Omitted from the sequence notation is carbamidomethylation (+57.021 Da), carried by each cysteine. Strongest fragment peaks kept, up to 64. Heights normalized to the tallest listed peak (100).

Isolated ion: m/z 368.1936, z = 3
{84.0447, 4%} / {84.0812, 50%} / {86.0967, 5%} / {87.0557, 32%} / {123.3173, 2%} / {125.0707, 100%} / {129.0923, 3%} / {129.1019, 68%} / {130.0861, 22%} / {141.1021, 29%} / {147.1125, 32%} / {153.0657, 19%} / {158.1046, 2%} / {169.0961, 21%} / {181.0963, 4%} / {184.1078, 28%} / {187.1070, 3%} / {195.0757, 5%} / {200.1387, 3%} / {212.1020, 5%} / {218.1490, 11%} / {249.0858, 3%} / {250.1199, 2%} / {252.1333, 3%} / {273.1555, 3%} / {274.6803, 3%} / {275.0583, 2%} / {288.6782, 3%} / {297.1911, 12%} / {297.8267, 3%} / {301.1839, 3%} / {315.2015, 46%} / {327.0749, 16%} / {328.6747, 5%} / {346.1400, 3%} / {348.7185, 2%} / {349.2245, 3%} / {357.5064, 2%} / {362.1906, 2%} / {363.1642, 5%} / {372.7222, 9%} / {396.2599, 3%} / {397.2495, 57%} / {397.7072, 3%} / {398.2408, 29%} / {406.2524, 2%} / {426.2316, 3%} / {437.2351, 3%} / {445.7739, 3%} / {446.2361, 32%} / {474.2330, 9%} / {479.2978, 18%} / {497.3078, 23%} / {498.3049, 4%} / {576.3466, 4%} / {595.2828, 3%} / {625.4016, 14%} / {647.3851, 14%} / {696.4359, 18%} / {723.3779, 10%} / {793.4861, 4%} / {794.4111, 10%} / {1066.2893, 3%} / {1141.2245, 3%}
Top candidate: NPPAKVT(ph)PAK
Estimated confidence: 99%
Modifications: phosphorylation on T7; Mass error: +0.6 ppm; Backbone bonds with an ion: 7 of 9; Order not shown by the fragments: N1-P2, V6-T7
Fragment matches: y(1)-H2O = 129.1019, y(8)-H3PO4^2+ = 397.2495, imm(K-NH3) = 84.0812, y(3) = 315.2015, y(1) = 147.1125, y(8)^2+ = 446.2361, a(1) = 87.0557, int PA-CO = 141.1021, y(4)-H3PO4 = 398.2408, a(2) = 184.1078, y(5)-H3PO4 = 497.3078, y(1)-NH3 = 130.0861, int PA = 169.0961, y(7)-H3PO4 = 696.4359, y(6)-H3PO4 = 625.4016, y(3)-H2O = 297.1911, y(2) = 218.1490, y(6) = 723.3779, y(7) = 794.4111, b(2) = 212.1020, b(2)-NH3 = 195.0757, b(4)-NH3 = 363.1642, y(5)-H3PO4 isotope = 498.3049, y(8)-H3PO4 = 793.4861, y(9)-H3PO4^2+ = 445.7739, y(8)^3+ = 297.8267, y(2)-H2O = 200.1387, y(8)-H2O^2+ = 437.2351, y(5) = 595.2828, y(7)^2+ = 397.7072, int PAKV = 396.2599, y(6)^2+ = 362.1906, y(3)^2+ = 158.1046, y(7)-H3PO4^2+ = 348.7185

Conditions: This sample is of Xenopus tropicalis origin. Sample details: material: whole embryo lysate, soluble fraction; genotype: wild type; treatment: uninjected control; time: stage 12. Instrument: LTQ Orbitrap Elite.